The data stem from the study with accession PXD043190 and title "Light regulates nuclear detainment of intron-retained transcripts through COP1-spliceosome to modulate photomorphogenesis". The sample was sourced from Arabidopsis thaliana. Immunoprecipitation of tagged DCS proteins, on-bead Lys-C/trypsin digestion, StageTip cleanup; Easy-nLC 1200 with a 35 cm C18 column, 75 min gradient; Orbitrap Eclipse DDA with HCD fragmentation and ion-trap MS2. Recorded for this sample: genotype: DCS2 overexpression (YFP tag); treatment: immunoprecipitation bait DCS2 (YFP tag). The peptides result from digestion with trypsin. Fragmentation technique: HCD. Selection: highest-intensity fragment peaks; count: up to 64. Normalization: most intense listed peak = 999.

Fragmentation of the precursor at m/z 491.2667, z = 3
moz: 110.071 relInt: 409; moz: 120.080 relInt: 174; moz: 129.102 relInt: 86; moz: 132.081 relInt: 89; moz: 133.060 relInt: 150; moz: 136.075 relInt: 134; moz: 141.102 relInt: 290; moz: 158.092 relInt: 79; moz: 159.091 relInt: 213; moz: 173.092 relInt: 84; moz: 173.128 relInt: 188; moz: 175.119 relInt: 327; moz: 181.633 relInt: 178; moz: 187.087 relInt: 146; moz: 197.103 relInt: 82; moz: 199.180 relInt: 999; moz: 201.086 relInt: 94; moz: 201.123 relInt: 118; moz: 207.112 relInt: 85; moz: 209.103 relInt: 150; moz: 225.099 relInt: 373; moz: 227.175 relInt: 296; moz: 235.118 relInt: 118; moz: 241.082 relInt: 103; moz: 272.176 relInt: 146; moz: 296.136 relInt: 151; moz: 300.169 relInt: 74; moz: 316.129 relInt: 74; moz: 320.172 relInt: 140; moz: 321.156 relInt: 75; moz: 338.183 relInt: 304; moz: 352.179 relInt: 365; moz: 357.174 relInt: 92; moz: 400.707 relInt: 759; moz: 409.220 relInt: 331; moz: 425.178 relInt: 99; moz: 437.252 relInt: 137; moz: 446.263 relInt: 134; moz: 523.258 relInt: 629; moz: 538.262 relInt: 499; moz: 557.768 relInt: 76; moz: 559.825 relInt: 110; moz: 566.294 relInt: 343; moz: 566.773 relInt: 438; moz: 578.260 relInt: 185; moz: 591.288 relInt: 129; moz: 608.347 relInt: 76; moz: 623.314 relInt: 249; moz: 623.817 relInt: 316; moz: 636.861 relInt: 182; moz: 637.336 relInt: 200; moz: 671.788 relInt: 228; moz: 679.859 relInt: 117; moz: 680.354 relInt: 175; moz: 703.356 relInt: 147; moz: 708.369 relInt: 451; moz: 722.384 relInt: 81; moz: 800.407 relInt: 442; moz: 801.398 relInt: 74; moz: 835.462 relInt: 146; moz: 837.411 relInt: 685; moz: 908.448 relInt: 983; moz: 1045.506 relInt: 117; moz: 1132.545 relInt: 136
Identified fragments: y1 +R 175.12; y2 +Y 338.18; y3 +A 409.22; y4 +E 538.26; y5 +V 637.34; y6 +A 708.37; y7 +E 837.41; y8 +A 908.45; y9 +H 1045.51; y9^2 523.26; y10 +S 1132.55; y10^2 566.77; y11^2 +I 623.31; y12^2 +L 679.86; b2 +LL 227.18; b8 835.46; y1-17 158.09; y2-18 320.17; y2-17 321.16; y10-18^2 557.77; a2 199.18; int(AE-28) 173.09; int(IS-28) 173.13; int(SH-28) 197.10; int(AE) 201.09; int(IS) 201.12; int(HA) 209.10; int(SH) 225.10; int(SHA) 296.14; int(SHAE) 425.18; H immonium 110.07; Y immonium 136.08; y11^2+i 623.82; y12^2+i 680.35
Candidates, best first:
#1 LLISHAEAVEAYR (prob. 0.99)
Modifications: none
Elemental formula: C66H106N18O20
Calculated mass: 1470.7831 Da
Matched intensity: 64%
Order taken from the database: none